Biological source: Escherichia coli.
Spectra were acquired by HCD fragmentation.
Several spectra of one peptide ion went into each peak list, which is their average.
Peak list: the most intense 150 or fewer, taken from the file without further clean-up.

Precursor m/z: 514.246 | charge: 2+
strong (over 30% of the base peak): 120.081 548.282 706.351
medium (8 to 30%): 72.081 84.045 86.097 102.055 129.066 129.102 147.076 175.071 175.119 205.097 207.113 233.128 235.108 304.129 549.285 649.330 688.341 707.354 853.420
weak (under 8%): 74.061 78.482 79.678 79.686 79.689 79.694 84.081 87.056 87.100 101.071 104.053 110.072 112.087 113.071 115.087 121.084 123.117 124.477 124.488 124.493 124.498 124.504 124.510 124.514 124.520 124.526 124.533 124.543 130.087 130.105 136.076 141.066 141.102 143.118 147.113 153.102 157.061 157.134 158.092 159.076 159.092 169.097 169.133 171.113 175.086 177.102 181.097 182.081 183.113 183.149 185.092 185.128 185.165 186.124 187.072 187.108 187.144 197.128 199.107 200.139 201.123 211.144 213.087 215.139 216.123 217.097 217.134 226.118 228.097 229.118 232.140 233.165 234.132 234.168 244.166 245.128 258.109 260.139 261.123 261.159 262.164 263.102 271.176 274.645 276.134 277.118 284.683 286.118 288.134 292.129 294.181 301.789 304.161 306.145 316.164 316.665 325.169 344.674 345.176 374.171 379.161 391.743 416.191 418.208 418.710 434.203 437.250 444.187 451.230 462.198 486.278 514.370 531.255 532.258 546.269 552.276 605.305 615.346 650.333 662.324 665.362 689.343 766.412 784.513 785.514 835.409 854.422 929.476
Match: SSFGTPFER (99%)
Monoisotopic mass: 1026.4771 Da; Backbone bonds with an ion: 7 of 8; Source protein: 3,4-dihydroxy-2-butanone 4-phosphate synthase (ribB, P0A7J0); Location: 7-15; Residues whose order the peaks leave open: none
Annotation:
- 120.081: F immonium
- 548.282: y4
- 706.351: y6
- 147.076: a2
- 175.119: y1
- 175.071: b2
- 853.420: y7
- 102.055: E immonium
- 207.113: int SF-CO
- 707.354: y6 isotope
- 549.285: y4 isotope
- 235.108: int SF
- 304.129: b3-H2O
- 84.045: E-H2O immonium
- 649.330: y5
- 688.341: y6-H2O
- 205.097: int FG
- 531.255: y4-NH3
- 316.164: y5-H2O++
- 121.084: F immonium isotope
- 854.422: y7 isotope
- 274.645: y4++
- 74.061: T immonium
- 306.145: int FGT
- 451.230: y3
- 159.076: int GT
- 418.208: y7-H2O++
- 344.674: y6-H2O++
- 689.343: y6-H2O isotope
- 835.409: y7-H2O
- 288.134: int FGT-H2O
- 157.061: b2-H2O
- 177.102: int FG-CO
- 304.161: y2
- 650.333: y5 isotope
- 292.129: int SFG
- 374.171: int PFE
- 181.097: int TP-H2O
- 217.097: int SF-H2O
- 158.092: y1-NH3
- 245.128: int PF
- 171.113: int TP-CO
- 418.710: y7-H2O++ isotope
- 316.665: y5-H2O++ isotope
- 141.066: int GT-H2O
- 217.134: int PF-CO
- 325.169: y5++
- 462.198: b5-H2O
- 199.107: int TP
- 379.161: b4
- 434.203: y3-NH3
- 345.176: y6-H2O++ isotope
- 112.087: R-NH3 immonium
- 277.118: int FE
- 532.258: y4-NH3 isotope